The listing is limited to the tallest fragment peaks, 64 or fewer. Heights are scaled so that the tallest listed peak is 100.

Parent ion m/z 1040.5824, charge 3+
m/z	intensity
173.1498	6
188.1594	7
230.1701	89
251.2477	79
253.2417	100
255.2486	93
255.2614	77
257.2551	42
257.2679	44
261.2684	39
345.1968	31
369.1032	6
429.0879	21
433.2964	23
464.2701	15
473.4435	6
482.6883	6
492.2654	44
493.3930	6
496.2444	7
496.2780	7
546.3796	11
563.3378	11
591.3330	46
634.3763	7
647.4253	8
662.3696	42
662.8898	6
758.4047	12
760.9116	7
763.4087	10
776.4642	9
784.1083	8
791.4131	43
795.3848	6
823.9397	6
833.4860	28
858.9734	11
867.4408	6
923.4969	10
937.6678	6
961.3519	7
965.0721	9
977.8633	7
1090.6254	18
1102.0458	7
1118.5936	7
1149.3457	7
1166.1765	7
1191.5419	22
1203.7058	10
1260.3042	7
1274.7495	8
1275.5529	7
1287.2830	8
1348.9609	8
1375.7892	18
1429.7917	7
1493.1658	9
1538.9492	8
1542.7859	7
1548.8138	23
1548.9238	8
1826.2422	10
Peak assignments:
y2	433.2964
y3	546.3796
y4	647.4253
y5	776.4642
y6	833.4860
y9	1090.6254
y10	1203.7058
y11	1274.7495
y12	1375.7892
b1	345.1968
b2	492.2654
b3	591.3330
b4	662.3696
b5	791.4131
b9	1191.5419
b10	1548.8138
b13++	923.4969
a2	464.2701
a3	563.3378
a4	634.3763
int PMGDK[TMT6plex]	758.4047
whole tag	230.1701
Match: [TMT6plex]-DFVAEPMGDK[TMT6plex]PVTALSGIGETLGK[TMT6plex]
Confidence in the match: 99%
Modified residues: a TMT 6/10/11-plex tag on the N-terminus, a TMT 6/10/11-plex tag on K10 and a TMT 6/10/11-plex tag on K24
Chemical formula: C131[13C]12H234N29[15N]3O42S
Mass error: +2.0 ppm
Explained intensity: 42%
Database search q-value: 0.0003
Protein match: Barrier-to-autointegration factor-like protein (A0A3Q2CDU2)
Species: Cyprinodon variegatus
Measured neutral mass: 3118.725 Da

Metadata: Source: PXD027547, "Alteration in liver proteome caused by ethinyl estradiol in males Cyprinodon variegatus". Sample: Cyprinodon variegatus. The enzyme used for digestion was trypsin. The instrument in this experiment was LTQ Orbitrap Elite.